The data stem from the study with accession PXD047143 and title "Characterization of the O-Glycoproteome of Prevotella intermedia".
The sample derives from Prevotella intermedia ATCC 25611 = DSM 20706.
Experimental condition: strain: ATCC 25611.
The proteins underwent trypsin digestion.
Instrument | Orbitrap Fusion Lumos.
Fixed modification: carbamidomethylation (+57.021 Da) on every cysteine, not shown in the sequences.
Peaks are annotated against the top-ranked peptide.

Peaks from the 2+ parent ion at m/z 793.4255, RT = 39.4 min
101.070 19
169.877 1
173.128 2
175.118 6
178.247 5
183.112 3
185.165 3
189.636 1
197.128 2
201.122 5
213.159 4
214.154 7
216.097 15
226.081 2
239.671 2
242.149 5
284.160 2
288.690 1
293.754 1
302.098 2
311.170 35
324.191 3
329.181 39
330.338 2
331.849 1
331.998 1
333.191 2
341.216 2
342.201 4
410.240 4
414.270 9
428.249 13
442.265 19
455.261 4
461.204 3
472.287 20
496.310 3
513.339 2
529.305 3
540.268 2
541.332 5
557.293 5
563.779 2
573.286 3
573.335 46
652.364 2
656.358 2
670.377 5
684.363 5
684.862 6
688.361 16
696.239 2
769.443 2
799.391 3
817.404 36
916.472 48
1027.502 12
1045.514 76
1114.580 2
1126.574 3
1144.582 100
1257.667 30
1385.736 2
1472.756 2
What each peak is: 101.070: imm. Q, 173.128: a_2+, 175.118: y_1+, 183.112: b_2-H2O+, 185.165: internal IV-CO, 201.122: b_2+, 213.159: internal IV, 214.154: internal QI-CO, 216.097: internal SQ, 242.149: internal QI, 311.170: b_3-H2O+, 324.191: internal IVE-H2O, 329.181: b_3+, 341.216: internal QIV, 342.201: internal IVE, 414.270: a_4+, 428.249: internal SQIV, 442.265: b_4+, 455.261: y_4-NH3+, 472.287: y_4+, 513.339: a_5+, 541.332: b_5+, 573.335: y_5+, 652.364: b_6-H2O+, 670.377: b_6+, 684.363: y_12-H2O++, 684.862: y_12-H2O++ M+1, 688.361: y_6+, 769.443: b_7+, 799.391: y_7-H2O+, 817.404: y_7+, 916.472: y_8+, 1027.502: y_9-H2O+, 1045.514: y_9+, 1126.574: y_10-H2O+, 1144.582: y_10+, 1257.667: y_11+, 1385.736: y_12+, 1472.756: y_13+
Match: ISQIVEVEDTPSIR
Assignment confidence: secure
Monoisotopic mass: 1584.8359 Da; Error: +0.3 ppm; Matched intensity: 92%; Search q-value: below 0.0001; Protein: Large ribosomal subunit protein uL30 (rpmD, A0A0H5B878); Residues: 31-44; Protein's organism: Prevotella intermedia; Measured neutral mass: 1584.836 Da